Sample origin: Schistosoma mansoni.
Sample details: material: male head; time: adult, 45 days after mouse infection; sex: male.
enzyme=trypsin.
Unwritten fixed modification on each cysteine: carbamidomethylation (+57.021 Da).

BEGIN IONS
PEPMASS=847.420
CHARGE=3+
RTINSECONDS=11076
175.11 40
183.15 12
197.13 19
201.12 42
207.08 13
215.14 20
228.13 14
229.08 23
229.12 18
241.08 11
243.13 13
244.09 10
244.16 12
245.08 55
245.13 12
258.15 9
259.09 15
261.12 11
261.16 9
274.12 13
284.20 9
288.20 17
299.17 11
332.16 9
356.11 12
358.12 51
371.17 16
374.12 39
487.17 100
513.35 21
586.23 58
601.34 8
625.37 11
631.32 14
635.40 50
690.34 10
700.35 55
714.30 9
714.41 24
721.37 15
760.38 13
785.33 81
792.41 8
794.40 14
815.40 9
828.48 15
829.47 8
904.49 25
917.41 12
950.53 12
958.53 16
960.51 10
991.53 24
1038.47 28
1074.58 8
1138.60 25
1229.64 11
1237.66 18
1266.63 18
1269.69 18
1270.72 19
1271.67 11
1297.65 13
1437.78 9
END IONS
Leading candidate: GQELDDNPYASLVFYWEPLKR (fairly confident)
PTMs: none
Formula: C118H170N28O35
Monoisotopic mass: 2539.2383 Da
Matched intensity: 9%
Residues whose order the peaks leave open: G1-A10, S11-L12, W16-E17, P18-R21
Assignments: 513.35: y(4) | 625.37: y(5)-NH3 | 828.48: y(6) | 991.53: y(7) | 1138.60: y(8) | 1237.66: y(9) | 1437.78: y(11)